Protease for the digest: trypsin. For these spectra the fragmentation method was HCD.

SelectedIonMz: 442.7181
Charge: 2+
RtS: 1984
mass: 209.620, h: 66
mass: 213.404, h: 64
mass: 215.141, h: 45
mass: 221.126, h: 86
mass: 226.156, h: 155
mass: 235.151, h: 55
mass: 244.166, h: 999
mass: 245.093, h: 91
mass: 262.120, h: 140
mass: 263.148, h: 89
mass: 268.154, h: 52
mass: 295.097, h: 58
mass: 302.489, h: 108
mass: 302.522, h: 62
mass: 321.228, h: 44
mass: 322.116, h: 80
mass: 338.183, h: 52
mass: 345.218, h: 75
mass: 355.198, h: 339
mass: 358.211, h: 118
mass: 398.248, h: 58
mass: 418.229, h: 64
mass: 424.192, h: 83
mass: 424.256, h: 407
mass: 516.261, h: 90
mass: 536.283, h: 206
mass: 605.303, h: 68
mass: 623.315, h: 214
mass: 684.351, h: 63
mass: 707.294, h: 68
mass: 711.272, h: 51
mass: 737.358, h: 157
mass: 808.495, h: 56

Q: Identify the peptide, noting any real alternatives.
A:
1. FNSPTYR [98%]

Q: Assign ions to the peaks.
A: {"338.183": "y2", "536.283": "y4", "623.315": "y5", "737.358": "y6", "262.120": "b2", "605.303": "y5-H2O", "245.093": "b2-NH3"}

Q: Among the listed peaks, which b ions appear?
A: b2.

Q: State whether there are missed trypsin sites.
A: Missed cleavages: none.

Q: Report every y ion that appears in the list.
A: y2, y4, y5 and y6.